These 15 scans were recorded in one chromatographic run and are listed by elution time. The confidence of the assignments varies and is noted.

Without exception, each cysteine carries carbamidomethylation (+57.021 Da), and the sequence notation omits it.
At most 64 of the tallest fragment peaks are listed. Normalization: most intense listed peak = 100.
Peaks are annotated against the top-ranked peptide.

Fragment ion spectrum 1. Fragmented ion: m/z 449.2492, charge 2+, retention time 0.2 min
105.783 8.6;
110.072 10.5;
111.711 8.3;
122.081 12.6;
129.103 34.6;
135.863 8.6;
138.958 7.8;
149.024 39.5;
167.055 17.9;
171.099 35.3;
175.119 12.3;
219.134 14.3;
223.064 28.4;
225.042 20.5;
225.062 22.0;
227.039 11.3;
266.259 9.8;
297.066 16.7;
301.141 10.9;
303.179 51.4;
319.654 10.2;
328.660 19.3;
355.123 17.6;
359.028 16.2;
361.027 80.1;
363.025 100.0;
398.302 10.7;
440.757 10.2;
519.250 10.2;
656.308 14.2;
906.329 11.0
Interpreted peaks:
m/z 175.119: y1
m/z 303.179: y2
m/z 519.250: y4
m/z 656.308: y5
m/z 328.660: y5²⁺
m/z 319.654: y5-H2O²⁺
m/z 110.072: imm(H)
Proposed sequence: KLHTDQR
ID confidence: 0.95
Modified residues: none

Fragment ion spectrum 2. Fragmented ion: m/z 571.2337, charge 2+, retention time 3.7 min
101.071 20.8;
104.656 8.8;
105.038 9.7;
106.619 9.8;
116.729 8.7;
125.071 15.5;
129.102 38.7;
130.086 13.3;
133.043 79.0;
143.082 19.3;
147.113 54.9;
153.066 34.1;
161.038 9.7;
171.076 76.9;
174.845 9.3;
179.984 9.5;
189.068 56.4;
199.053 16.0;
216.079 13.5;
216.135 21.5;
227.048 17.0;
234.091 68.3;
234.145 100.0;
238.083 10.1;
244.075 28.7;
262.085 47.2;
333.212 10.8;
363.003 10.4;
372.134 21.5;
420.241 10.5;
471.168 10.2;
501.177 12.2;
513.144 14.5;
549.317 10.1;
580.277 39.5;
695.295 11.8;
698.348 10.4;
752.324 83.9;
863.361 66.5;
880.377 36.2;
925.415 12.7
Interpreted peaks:
m/z 147.113: y1
m/z 234.145: y2
m/z 333.212: y3
m/z 420.241: y4
m/z 580.277: y5
m/z 695.295: y6
m/z 752.324: y7
m/z 880.377: y8
m/z 262.085: b2
m/z 129.102: y1-H2O
m/z 130.086: y1-NH3
m/z 216.135: y2-H2O
m/z 863.361: y8-NH3
m/z 244.075: b2-H2O
m/z 372.134: b3-H2O
m/z 133.043: a1
m/z 234.091: a2
m/z 101.071: imm(Q)
Proposed sequence: CTQGDCSVSK
ID confidence: 0.99
Modified residues: only the fixed ones
Protein's organism: Salmo salar

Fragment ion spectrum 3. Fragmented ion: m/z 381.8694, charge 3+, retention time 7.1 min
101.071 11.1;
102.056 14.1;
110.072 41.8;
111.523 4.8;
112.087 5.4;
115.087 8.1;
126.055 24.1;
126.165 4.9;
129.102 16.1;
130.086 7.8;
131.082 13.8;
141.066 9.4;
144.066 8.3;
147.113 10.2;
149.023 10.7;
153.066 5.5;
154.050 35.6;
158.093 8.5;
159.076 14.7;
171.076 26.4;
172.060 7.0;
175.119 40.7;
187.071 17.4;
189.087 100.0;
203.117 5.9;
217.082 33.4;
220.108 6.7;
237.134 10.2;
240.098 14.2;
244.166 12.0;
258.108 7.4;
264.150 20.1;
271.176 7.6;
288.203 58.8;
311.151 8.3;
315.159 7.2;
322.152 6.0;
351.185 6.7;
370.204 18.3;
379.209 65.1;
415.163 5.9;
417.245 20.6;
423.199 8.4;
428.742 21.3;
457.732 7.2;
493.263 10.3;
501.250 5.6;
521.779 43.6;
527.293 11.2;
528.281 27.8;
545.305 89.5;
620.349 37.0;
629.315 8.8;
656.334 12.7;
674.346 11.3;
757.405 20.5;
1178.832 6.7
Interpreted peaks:
m/z 147.113: y1
m/z 244.166: y2
m/z 620.349: y5
m/z 757.405: y6
m/z 379.209: y6²⁺
m/z 428.742: y7²⁺
m/z 493.263: y8²⁺
m/z 521.779: y9²⁺
m/z 159.076: b2
m/z 129.102: y1-H2O
m/z 130.086: y1-NH3
m/z 141.066: b2-H2O
m/z 131.082: a2
m/z 423.199: GEVH internal
m/z 102.056: imm(E)
m/z 110.072: imm(H)
m/z 112.087: imm(R-NH3)
Proposed sequence: TGEVHGRYPK
ID confidence: 0.99
Modified residues: none
Protein's organism: Salmo salar

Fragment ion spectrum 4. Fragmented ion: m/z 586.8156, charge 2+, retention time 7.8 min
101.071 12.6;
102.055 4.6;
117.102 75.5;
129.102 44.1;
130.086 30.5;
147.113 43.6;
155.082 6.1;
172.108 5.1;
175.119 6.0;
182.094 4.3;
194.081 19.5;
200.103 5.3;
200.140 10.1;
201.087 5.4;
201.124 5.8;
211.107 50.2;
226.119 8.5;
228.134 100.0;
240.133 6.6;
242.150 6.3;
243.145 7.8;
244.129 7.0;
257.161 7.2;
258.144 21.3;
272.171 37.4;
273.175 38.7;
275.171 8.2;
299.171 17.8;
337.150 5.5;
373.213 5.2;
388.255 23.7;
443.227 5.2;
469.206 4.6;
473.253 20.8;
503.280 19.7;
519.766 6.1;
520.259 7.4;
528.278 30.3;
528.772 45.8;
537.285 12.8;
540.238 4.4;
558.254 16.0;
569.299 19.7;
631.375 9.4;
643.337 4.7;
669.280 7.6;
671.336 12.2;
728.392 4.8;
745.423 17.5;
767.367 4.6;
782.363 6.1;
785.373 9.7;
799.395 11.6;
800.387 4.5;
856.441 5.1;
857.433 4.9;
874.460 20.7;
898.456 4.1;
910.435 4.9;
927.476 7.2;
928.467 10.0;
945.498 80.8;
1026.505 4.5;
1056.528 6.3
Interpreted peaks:
m/z 147.113: y1
m/z 275.171: y2
m/z 388.255: y3
m/z 503.280: y4
m/z 631.375: y5
m/z 745.423: y6
m/z 373.213: y6²⁺
m/z 874.460: y7
m/z 945.498: y8
m/z 473.253: y8²⁺
m/z 537.285: y9²⁺
m/z 228.134: b2
m/z 299.171: b3
m/z 785.373: b7
m/z 898.456: b8
m/z 129.102: y1-H2O
m/z 130.086: y1-NH3
m/z 257.161: y2-H2O
m/z 258.144: y2-NH3
m/z 728.392: y6-NH3
m/z 856.441: y7-H2O
m/z 857.433: y7-NH3
m/z 927.476: y8-H2O
m/z 928.467: y8-NH3
m/z 1056.528: y9-NH3
m/z 528.278: y9-H2O²⁺
m/z 528.772: y9-NH3²⁺
m/z 211.107: b2-NH3
m/z 767.367: b7-H2O
m/z 200.140: a2
m/z 172.108: QA-CO internal
m/z 200.103: QA internal
m/z 201.087: AE internal
m/z 242.150: LQ internal
m/z 243.145: NK internal
m/z 244.129: KD internal
m/z 443.227: AENK internal
m/z 101.071: imm(Q)
m/z 102.055: imm(E)
Proposed sequence: VQAENKDLQK
ID confidence: 0.99
Modified residues: none
Protein's organism: Salmo salar

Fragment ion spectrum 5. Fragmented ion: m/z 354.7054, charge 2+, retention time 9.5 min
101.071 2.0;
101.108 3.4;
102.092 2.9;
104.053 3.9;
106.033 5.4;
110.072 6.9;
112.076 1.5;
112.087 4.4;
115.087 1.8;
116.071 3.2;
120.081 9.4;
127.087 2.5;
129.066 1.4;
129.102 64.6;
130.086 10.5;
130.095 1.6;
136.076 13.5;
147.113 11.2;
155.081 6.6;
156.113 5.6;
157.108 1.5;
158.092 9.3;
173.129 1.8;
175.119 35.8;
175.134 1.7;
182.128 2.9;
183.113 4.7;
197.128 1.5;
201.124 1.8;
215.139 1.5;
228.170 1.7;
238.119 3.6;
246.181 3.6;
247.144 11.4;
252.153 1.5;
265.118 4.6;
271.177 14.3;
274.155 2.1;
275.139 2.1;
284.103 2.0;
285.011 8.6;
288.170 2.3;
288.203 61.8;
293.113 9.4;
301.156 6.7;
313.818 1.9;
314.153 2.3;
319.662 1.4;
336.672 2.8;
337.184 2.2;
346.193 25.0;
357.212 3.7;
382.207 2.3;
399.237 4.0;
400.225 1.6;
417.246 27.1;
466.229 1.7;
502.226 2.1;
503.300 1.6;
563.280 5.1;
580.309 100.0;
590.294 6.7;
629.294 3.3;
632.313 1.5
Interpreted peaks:
m/z 147.113: y1
m/z 580.309: y6
m/z 129.102: y1-H2O
m/z 130.086: y1-NH3
m/z 563.280: y6-NH3
m/z 101.108: a1
m/z 346.193: precursor-NH3²⁺
m/z 120.081: imm(F)
Proposed sequence: KGASAFK
ID confidence: 0.55
Could also be: anything else (prob. 0.45)

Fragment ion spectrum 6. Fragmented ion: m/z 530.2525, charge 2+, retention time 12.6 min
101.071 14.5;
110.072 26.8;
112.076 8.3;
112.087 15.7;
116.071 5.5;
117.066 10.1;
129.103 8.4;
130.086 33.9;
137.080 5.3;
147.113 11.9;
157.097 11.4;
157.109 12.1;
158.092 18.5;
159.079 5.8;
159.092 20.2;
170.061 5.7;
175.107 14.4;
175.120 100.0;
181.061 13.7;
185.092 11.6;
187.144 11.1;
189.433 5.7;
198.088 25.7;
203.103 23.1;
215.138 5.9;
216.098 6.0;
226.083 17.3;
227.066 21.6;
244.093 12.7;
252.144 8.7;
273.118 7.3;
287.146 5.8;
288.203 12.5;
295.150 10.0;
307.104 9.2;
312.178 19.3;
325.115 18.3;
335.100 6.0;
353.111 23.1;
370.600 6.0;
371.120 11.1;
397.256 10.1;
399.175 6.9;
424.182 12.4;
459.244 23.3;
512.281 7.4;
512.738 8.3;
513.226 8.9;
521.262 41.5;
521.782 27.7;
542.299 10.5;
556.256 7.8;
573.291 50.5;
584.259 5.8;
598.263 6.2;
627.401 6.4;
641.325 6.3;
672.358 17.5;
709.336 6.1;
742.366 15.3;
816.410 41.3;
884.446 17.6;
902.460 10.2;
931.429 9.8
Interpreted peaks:
m/z 175.120: y1
m/z 312.178: y2
m/z 459.244: y3
m/z 573.291: y4
m/z 287.146: y4²⁺
m/z 672.358: y5
m/z 816.410: y7
m/z 931.429: y8
m/z 244.093: b2
m/z 157.109: y1-H2O
m/z 158.092: y1-NH3
m/z 295.150: y2-NH3
m/z 556.256: y4-NH3
m/z 742.366: y6-NH3
m/z 226.083: b2-H2O
m/z 227.066: b2-NH3
m/z 371.120: b4-NH3
m/z 101.071: a1
m/z 216.098: a2
m/z 273.118: a3
m/z 399.175: NFH internal
m/z 110.072: imm(H)
m/z 112.087: imm(R-NH3)
Proposed sequence: QDGSVNFHR
ID confidence: 0.99
Modified residues: none

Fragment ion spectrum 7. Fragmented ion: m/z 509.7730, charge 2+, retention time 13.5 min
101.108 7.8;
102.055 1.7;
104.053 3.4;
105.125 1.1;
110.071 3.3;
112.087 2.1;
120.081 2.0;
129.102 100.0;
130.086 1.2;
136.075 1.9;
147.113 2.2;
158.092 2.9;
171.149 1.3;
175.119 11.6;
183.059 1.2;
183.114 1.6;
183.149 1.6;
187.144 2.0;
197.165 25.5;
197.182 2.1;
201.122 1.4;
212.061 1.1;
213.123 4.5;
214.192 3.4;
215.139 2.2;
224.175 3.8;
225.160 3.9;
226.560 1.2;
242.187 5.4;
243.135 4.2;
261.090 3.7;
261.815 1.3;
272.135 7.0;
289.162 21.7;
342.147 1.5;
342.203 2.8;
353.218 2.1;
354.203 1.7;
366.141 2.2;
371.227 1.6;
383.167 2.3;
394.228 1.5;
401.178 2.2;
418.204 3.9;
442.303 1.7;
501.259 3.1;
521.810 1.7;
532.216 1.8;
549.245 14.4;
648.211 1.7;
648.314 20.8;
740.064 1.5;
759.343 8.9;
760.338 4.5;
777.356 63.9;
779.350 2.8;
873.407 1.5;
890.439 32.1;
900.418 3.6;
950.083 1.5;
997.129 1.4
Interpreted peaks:
m/z 175.119: y1
m/z 289.162: y2
m/z 418.204: y3
m/z 549.245: y4
m/z 648.314: y5
m/z 777.356: y6
m/z 890.439: y7
m/z 242.187: b2
m/z 371.227: b3
m/z 158.092: y1-NH3
m/z 272.135: y2-NH3
m/z 401.178: y3-NH3
m/z 532.216: y4-NH3
m/z 759.343: y6-H2O
m/z 873.407: y7-NH3
m/z 224.175: b2-H2O
m/z 225.160: b2-NH3
m/z 353.218: b3-H2O
m/z 354.203: b3-NH3
m/z 101.108: a1
m/z 214.192: a2
m/z 501.259: precursor-NH3²⁺
m/z 215.139: IE-CO internal
m/z 243.135: IE internal
m/z 261.090: ME internal
m/z 342.203: IEV internal
m/z 102.055: imm(E)
m/z 104.053: imm(M)
m/z 112.087: imm(R-NH3)
Proposed sequence: KIEVMENR
ID confidence: 0.99
Modified residues: none
Protein's organism: Salmo salar

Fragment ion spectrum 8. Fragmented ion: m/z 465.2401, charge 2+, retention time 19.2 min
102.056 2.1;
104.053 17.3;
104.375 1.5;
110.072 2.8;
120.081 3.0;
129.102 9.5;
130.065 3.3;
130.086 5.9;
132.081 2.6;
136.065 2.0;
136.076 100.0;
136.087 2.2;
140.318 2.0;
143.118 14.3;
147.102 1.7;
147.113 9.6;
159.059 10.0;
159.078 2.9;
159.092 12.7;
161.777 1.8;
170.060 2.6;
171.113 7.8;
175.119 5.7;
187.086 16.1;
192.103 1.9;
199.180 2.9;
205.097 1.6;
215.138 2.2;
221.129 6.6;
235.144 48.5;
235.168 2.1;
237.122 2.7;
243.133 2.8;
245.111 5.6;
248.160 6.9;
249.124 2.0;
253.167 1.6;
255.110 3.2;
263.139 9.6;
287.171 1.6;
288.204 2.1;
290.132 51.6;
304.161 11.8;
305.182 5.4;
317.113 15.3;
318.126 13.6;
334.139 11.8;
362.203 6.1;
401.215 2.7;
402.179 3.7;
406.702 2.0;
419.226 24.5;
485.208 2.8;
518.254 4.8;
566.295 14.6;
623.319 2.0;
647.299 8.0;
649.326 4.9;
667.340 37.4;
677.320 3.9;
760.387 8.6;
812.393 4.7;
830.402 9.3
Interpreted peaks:
m/z 175.119: y1
m/z 304.161: y2
m/z 667.340: y5
m/z 830.402: y6
m/z 263.139: b2
m/z 649.326: y5-H2O
m/z 812.393: y6-H2O
m/z 406.702: y6-H2O²⁺
m/z 235.144: a2
m/z 102.056: imm(E)
m/z 136.076: imm(Y)
Proposed sequence: VYYISER
ID confidence: 0.80
Could also be: anything else (prob. 0.20)

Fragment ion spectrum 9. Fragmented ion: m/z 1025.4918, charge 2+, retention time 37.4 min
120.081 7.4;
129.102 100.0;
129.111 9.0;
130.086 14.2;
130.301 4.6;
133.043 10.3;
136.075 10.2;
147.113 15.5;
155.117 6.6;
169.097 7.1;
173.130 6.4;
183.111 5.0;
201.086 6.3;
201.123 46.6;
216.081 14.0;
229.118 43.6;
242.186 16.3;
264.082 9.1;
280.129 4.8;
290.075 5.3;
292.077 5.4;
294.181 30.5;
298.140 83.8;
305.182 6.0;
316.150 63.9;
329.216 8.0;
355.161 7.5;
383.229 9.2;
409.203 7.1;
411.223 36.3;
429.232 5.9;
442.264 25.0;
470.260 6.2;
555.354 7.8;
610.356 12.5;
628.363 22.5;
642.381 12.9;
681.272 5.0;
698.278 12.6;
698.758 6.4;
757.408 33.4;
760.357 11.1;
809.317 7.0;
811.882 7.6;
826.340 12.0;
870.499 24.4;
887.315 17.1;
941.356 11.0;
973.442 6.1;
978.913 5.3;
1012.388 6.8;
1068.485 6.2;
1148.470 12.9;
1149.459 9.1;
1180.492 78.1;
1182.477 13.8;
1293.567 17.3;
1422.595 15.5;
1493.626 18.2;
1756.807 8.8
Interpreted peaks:
m/z 147.113: y1
m/z 294.181: y2
m/z 409.203: y3
m/z 698.278: y5
m/z 826.340: y6
m/z 941.356: y7
m/z 1012.388: y8
m/z 1180.492: y10
m/z 1293.567: y11
m/z 1422.595: y12
m/z 229.118: b2
m/z 316.150: b3
m/z 429.232: b4
m/z 628.363: b6
m/z 757.408: b7
m/z 870.499: b8
m/z 1756.807: b16
m/z 129.102: y1-H2O
m/z 130.086: y1-NH3
m/z 809.317: y6-NH3
m/z 298.140: b3-H2O
m/z 411.223: b4-H2O
m/z 610.356: b6-H2O
m/z 201.123: a2
m/z 169.097: PA internal
m/z 201.086: AE internal
m/z 242.186: LK internal
m/z 329.216: SLK internal
m/z 355.161: PAAD internal
m/z 442.264: LKAE internal
m/z 120.081: imm(F)
m/z 133.043: imm(C(cam))
Proposed sequence: DLSLKAELPAADQCEDFK
ID confidence: 0.99
Modified residues: only the fixed ones

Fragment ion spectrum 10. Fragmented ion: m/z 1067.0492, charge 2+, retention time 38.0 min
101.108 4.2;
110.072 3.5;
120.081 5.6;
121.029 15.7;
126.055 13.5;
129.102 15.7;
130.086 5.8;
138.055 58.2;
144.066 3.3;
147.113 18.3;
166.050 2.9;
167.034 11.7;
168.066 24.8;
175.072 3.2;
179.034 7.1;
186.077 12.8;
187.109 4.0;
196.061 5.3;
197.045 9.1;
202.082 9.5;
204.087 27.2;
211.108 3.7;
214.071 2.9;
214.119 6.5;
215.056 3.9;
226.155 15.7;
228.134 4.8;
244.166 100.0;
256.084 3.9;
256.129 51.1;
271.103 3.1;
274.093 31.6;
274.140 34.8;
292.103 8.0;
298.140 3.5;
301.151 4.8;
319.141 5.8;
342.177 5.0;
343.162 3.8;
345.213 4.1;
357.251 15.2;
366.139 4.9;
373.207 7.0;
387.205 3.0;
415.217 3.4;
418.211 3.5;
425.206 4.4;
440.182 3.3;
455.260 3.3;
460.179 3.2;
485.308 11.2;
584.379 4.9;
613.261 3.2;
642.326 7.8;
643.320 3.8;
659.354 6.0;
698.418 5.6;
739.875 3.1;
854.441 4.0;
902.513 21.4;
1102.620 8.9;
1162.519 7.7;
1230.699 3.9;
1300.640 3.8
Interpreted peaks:
m/z 147.113: y1
m/z 244.166: y2
m/z 357.251: y3
m/z 485.308: y4
m/z 584.379: y5
m/z 698.418: y6
m/z 902.513: y8
m/z 1102.620: y10
m/z 1230.699: y11
m/z 175.072: b2
m/z 274.140: b3
m/z 373.207: b4
m/z 129.102: y1-H2O
m/z 130.086: y1-NH3
m/z 226.155: y2-H2O
m/z 256.129: b3-H2O
m/z 345.213: a4
m/z 187.109: SV internal
m/z 202.082: NS internal
m/z 214.119: VN internal
m/z 228.134: VQ internal
m/z 301.151: VNS internal
m/z 319.141: GFN internal
m/z 342.177: NVQ internal
m/z 418.211: GFNV internal
m/z 455.260: NVQI internal
m/z 101.108: imm(K)
m/z 120.081: imm(F)
Proposed sequence: SSVVNSGSNAQSIGFNVQIPK
ID confidence: 0.99
Modified residues: none
Protein's organism: Salmo salar

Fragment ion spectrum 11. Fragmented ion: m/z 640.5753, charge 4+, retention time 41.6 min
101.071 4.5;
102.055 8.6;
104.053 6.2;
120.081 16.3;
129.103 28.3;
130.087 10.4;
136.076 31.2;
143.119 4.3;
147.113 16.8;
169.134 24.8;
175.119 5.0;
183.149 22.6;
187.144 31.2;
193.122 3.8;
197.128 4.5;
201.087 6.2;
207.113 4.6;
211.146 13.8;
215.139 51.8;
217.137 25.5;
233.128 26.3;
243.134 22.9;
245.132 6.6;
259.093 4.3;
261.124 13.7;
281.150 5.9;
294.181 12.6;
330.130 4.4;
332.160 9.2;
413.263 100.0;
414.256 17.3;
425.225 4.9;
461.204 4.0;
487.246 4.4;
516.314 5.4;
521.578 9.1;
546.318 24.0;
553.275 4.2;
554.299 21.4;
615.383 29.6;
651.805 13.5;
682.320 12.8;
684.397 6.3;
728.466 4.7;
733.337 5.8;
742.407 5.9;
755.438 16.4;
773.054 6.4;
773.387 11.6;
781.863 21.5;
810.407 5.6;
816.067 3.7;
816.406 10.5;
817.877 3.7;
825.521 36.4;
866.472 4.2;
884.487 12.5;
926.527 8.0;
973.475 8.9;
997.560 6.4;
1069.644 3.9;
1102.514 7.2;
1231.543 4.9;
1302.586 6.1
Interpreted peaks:
m/z 147.113: y1
m/z 294.181: y2
m/z 425.225: y3
m/z 553.275: y4
m/z 682.320: y5
m/z 810.407: y6
m/z 973.475: y7
m/z 487.246: y7²⁺
m/z 1102.514: y8
m/z 1231.543: y9
m/z 1302.586: y10
m/z 651.805: y10²⁺
m/z 733.337: y11²⁺
m/z 781.863: y12²⁺
m/z 521.578: y12³⁺
m/z 773.054: y19³⁺
m/z 816.067: y20³⁺
m/z 243.134: b2
m/z 742.407: b6
m/z 926.527: b8
m/z 997.560: b9
m/z 129.103: y1-H2O
m/z 130.087: y1-NH3
m/z 215.139: a2
m/z 330.130: AEE internal
m/z 332.160: APY internal
m/z 461.204: PYAE internal
m/z 101.071: imm(Q)
m/z 102.055: imm(E)
m/z 104.053: imm(M)
m/z 120.081: imm(F)
m/z 136.076: imm(Y)
m/z 773.387: y19³⁺+i
m/z 816.406: y20³⁺+i
Proposed sequence: LEELRTLAAPYAEEYKEQMFK
ID confidence: 0.99
Modified residues: none

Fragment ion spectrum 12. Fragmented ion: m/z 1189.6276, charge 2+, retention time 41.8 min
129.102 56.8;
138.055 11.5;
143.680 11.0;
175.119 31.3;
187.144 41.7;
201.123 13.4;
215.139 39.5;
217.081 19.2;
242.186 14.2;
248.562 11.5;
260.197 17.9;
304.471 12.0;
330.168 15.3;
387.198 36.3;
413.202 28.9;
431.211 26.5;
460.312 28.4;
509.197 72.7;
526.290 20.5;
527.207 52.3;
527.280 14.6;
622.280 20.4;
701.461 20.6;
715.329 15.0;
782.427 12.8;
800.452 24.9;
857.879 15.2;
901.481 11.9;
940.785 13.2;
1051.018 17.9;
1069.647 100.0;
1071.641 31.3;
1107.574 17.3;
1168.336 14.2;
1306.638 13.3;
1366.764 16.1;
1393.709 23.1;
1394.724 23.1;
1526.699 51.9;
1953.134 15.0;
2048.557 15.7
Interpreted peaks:
m/z 260.197: y2
m/z 460.312: y4
m/z 701.461: y6
m/z 215.139: b2
m/z 431.211: b4
m/z 800.452: b7
m/z 129.102: y1-H2O
m/z 242.186: y2-H2O
m/z 413.202: b4-H2O
m/z 526.290: b5-H2O
m/z 1051.018: b19-H2O²⁺
m/z 1107.574: b20-H2O²⁺
m/z 187.144: a2
m/z 330.168: LSE internal
Proposed sequence: TLSELKQTSADKMEDLQSLLK
ID confidence: 0.90
Modified residues: none
Protein's organism: Salmo salar

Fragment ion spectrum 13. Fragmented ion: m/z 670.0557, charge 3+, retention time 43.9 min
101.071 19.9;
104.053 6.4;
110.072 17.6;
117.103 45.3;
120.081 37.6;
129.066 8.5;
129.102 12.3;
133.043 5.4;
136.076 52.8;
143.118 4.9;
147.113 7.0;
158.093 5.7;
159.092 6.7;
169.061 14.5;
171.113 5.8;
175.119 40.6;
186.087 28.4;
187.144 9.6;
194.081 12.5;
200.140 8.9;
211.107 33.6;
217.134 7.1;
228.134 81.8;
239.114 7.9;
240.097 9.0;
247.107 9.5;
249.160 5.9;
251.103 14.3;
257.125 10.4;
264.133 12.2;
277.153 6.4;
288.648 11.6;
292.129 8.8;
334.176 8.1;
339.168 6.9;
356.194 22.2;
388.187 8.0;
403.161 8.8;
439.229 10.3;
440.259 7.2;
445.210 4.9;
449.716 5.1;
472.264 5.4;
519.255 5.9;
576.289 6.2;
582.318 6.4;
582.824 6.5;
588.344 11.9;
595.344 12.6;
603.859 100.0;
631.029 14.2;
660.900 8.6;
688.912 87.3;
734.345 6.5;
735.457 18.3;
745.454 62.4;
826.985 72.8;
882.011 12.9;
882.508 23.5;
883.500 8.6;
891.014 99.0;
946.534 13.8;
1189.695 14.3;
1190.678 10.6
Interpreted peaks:
m/z 175.119: y1
m/z 735.457: y7
m/z 603.859: y11²⁺
m/z 688.912: y13²⁺
m/z 745.454: y14²⁺
m/z 826.985: y15²⁺
m/z 891.014: y16²⁺
m/z 228.134: b2
m/z 356.194: b3
m/z 519.255: b4
m/z 158.093: y1-NH3
m/z 595.344: y11-NH3²⁺
m/z 882.508: y16-NH3²⁺
m/z 946.534: y17-NH3²⁺
m/z 211.107: b2-NH3
m/z 339.168: b3-NH3
m/z 200.140: a2
m/z 143.118: LG-CO internal
m/z 171.113: LG internal
m/z 249.160: YL-CO internal
m/z 257.125: QQ internal
m/z 264.133: QY-CO internal
m/z 277.153: YL internal
m/z 292.129: QY internal
m/z 334.176: YLG internal
m/z 472.264: PFAR internal
m/z 101.071: imm(Q)
m/z 120.081: imm(F)
m/z 136.076: imm(Y)
Proposed sequence: VQQYLGIPFARPPVGPLR
ID confidence: 0.90
Modified residues: none

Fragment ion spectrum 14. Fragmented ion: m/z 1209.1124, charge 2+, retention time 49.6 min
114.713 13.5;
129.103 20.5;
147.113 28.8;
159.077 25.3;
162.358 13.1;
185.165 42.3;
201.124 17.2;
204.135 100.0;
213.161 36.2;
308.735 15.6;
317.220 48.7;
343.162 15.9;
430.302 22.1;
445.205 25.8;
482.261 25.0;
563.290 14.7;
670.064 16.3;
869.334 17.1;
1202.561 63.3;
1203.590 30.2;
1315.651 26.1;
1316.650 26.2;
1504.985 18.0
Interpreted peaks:
m/z 147.113: y1
m/z 204.135: y2
m/z 317.220: y3
m/z 430.302: y4
m/z 1202.561: y11
m/z 1315.651: y12
m/z 213.161: b2
m/z 129.103: y1-H2O
m/z 482.261: b5-H2O
m/z 185.165: a2
m/z 159.077: GT internal
m/z 343.162: NDL internal
m/z 1316.650: y12+i
Proposed sequence: VIGTEFNDLLIGDNEDNQLIGK
ID confidence: 0.90
Modified residues: none
Protein's organism: Salmo salar

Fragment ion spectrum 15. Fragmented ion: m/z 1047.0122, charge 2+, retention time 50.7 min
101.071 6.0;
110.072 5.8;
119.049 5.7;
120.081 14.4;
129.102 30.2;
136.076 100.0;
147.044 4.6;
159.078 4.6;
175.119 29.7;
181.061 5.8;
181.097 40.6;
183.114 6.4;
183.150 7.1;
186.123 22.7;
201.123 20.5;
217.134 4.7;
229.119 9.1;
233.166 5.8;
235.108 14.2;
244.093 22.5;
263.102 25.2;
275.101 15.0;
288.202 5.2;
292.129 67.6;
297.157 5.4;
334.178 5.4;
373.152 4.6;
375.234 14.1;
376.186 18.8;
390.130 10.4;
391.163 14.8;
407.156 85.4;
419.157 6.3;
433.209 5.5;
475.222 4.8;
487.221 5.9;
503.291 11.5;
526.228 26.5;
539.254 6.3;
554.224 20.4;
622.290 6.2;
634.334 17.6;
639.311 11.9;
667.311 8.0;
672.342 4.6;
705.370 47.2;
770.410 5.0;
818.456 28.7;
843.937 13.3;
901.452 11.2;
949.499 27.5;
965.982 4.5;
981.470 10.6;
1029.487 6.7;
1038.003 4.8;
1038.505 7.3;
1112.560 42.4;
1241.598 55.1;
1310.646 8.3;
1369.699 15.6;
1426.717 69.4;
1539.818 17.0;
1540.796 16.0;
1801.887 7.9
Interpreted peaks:
m/z 175.119: y1
m/z 288.202: y2
m/z 375.234: y3
m/z 503.291: y4
m/z 634.334: y5
m/z 705.370: y6
m/z 818.456: y7
m/z 949.499: y8
m/z 1112.560: y9
m/z 1241.598: y10
m/z 1369.699: y11
m/z 1426.717: y12
m/z 770.410: y13²⁺
m/z 843.937: y14²⁺
m/z 1801.887: y15
m/z 901.452: y15²⁺
m/z 292.129: b2
m/z 407.156: b3
m/z 554.224: b4
m/z 667.311: b5
m/z 981.470: b8
m/z 275.101: b2-NH3
m/z 390.130: b3-NH3
m/z 526.228: a4
m/z 639.311: a5
m/z 1038.003: precursor-H2O²⁺
m/z 1038.505: precursor-NH3²⁺
m/z 183.114: SL-H2O internal
m/z 186.123: GK internal
m/z 201.123: SL internal
m/z 235.108: DF-CO internal
m/z 244.093: QD internal
m/z 263.102: DF internal
m/z 376.186: DFL internal
m/z 391.163: QDF internal
m/z 433.209: DFLG internal
m/z 101.071: imm(Q)
m/z 120.081: imm(F)
m/z 136.076: imm(Y)
Proposed sequence: YQDFLGKEYMIAMQSLR
ID confidence: 0.99
Modified residues: none

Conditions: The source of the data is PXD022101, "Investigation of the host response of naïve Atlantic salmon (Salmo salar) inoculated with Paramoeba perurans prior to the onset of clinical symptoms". The material is from Salmo salar. The sample: material: blood serum. The digesting enzyme was trypsin. Instrument: Q Exactive (fragmentation by HCD).